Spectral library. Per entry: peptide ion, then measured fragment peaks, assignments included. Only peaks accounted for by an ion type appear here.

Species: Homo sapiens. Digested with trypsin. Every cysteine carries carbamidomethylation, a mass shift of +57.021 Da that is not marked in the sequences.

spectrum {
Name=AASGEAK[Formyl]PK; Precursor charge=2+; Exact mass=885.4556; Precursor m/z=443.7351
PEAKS
129.10:100(y1-H2O) 143.08:18(b2) 147.11:7(y1) 244.17:24(y2) 274.10:4(internal SGE)
345.14:4(internal ASGE) 400.26:7(y3) 471.29:15(y4) 600.34:10(y5) 657.36:22(y6)
744.39:35(y7)
}
Est. probability: 90%

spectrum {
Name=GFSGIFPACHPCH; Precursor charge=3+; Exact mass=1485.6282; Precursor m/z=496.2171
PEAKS
120.08:100(immonium F) 156.08:15(y1) 177.10:52(a2) 205.10:14(b2) 258.09:4(internal PC)
258.15:16(internal SGI) 329.13:4(internal PAC) 391.15:4(y6 2+) 413.16:23(y3) 466.19:6(internal PACH)
781.28:7(y6) 878.34:72(y7) 1025.41:19(y8)
}
Est. probability: 99%

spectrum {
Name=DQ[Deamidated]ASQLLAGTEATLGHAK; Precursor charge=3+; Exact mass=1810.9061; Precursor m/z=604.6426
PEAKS
129.10:12(y1-H2O) 130.09:7(y1-NH3) 147.11:13(y1) 159.08:8(internal AS) 199.18:7(internal LL-CO)
216.10:27(internal SQ) 217.08:82(a2) 218.15:7(y2) 227.18:7(internal LL) 245.08:88(b2)
269.12:6(internal ASQ-H2O) 287.13:15(internal ASQ) 316.11:21(b3) 329.18:18(internal SQL) 355.21:9(y3)
400.22:14(internal ASQL) 412.23:23(y4) 492.76:8(y10 2+) 525.31:10(y5) 626.37:24(y6)
644.29:7(b6) 697.40:32(y7) 808.43:7(y8-H2O) 826.44:26(y8) 927.49:18(y9)
966.51:10(y10-H2O) 984.51:75(y10) 1037.54:16(y11-H2O) 1055.55:100(y11) 1150.61:9(y12-H2O)
1168.64:39(y12) 1281.72:7(y13) 1391.76:10(y14-H2O)
}
Est. probability: 98%